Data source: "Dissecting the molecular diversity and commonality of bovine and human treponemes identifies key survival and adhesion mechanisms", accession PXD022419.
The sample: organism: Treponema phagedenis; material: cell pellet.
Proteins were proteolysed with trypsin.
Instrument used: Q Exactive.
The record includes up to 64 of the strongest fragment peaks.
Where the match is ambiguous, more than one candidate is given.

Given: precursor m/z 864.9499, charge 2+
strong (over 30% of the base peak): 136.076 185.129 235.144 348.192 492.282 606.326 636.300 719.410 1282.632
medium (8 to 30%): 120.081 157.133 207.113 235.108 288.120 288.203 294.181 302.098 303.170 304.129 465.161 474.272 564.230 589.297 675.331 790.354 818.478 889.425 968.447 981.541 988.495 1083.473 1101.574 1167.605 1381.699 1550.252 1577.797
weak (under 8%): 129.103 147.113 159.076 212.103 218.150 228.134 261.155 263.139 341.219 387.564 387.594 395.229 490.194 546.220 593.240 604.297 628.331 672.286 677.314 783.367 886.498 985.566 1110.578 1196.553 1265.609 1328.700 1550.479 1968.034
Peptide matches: {"IAYVN(deam)GEYVINPTFK": "very strong"}
Modified residues: deamidation on N5 | Chemical formula: C82H121N17O24 | Precursor mass error: +4.7 ppm | Intensity explained: 67%
Fragment matches: 120.081 is F immonium; 129.103 is y1-H2O; 136.076 is Y immonium; 147.113 is y1; 157.133 is a2; 185.129 is b2; 207.113 is internal AY-CO; 212.103 is internal NP; 228.134 is internal IN; 235.108 is internal AY; 235.144 is internal YV-CO; 263.139 is internal YV; 294.181 is y2; 302.098 is internal N(deam)GE; 348.192 is b3; 395.229 is y3; 465.161 is internal N(deam)GEY; 474.272 is y4-H2O; 492.282 is y4; 589.297 is y5-NH3; 606.326 is y5; 719.410 is y6; 818.478 is y7; 981.541 is y8; 1110.578 is y9; 1167.605 is y10; 1265.609 is y11-NH3; 1282.632 is y11; 1381.699 is y12